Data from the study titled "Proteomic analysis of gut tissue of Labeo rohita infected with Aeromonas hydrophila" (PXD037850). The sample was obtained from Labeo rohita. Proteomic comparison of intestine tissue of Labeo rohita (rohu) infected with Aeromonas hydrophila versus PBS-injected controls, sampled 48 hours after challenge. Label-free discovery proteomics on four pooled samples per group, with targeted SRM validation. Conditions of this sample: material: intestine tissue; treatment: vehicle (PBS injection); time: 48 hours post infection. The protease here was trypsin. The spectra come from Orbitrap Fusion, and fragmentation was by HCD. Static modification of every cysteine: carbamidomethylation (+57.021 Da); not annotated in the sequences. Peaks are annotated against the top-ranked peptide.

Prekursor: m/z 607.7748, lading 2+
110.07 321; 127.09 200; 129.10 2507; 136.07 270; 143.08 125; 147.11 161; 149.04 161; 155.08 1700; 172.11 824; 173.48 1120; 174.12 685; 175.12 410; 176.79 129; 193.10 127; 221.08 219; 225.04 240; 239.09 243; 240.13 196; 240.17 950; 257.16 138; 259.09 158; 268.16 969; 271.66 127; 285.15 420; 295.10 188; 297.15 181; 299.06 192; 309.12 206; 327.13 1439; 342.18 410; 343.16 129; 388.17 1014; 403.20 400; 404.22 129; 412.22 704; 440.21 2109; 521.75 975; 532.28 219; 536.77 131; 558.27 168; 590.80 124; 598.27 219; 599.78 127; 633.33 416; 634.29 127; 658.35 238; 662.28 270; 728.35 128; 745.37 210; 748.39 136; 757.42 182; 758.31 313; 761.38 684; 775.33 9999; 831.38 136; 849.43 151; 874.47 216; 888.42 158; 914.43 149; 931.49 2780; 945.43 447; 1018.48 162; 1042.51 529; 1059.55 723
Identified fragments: y1 (175.12); y3 (403.20); y6 (662.28); y7 (775.33); y7^2 (388.17); y9 (945.43); y10^2 (521.75); b4 (327.13); b5 (440.21); b4-18 (309.12); a5 (412.22); internal PG-28 (127.09); internal PG (155.08); internal PGI (268.16)
Likeliest peptide: GDPGIP(+15.99)GSDNNR
Posterior probability: 0.90
Modifications: oxidation on P6 | Calculated mass: 1213.5323 Da | Intensity explained: 53% | Backbone bonds with an ion: 7 of 11 | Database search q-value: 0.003 | Measured neutral mass: 1213.535 Da